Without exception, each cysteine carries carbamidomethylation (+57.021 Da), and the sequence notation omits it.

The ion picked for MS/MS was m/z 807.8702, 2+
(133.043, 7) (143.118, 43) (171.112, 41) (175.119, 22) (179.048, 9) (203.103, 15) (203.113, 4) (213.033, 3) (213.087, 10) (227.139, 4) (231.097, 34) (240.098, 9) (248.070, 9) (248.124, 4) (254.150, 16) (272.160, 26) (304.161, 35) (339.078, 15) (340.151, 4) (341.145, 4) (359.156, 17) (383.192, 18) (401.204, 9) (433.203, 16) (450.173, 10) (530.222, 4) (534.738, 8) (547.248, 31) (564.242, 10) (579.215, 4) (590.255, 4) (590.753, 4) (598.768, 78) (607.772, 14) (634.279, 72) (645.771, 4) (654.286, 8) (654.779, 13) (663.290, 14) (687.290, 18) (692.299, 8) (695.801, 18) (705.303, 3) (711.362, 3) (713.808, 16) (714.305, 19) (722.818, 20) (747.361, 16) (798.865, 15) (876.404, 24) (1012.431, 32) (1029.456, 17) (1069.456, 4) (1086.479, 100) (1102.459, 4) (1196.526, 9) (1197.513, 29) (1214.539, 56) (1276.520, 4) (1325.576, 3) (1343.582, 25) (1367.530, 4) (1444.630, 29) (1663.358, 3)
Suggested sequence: AVTEQGH[Oxidation]ELSNEER (probable, 90%)
Formula: C64H103N21O28
Error: -1.4 ppm
Share of listed intensity explained: 83%
Bonds covered: 12 of 13
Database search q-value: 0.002
Protein's organism: Homo sapiens
Interpreted peaks: 143.118 a2; 171.112 b2; 175.119 y1; 203.103 int(TE-CO); 213.087 int(TE-H2O); 231.097 int(TE); 254.150 b3-H2O; 272.160 b3; 304.161 y2; 341.145 int(TEQ-H2O); 359.156 int(TEQ); 383.192 b4-H2O; 401.204 b4; 433.203 y3; 530.222 y4-NH3; 534.738 y9-H2O++; 547.248 y4; 598.768 y10-H2O++; 607.772 y10++; 634.279 y5; 663.290 y11-H2O++; 713.808 y12-H2O++; 714.305 y12-NH3++; 722.818 y12++; 747.361 y6; 798.865 precursor-H2O++; 876.404 y7; 1012.431 y8-NH3; 1029.456 y8; 1069.456 y9-NH3; 1086.479 y9; 1196.526 y10-H2O; 1197.513 y10-NH3; 1214.539 y10; 1325.576 y11-H2O; 1343.582 y11; 1444.630 y12

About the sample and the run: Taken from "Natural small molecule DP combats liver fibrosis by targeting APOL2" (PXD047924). organism=Homo sapiens. Digestion was done with trypsin. Acquired on Q Exactive with HCD.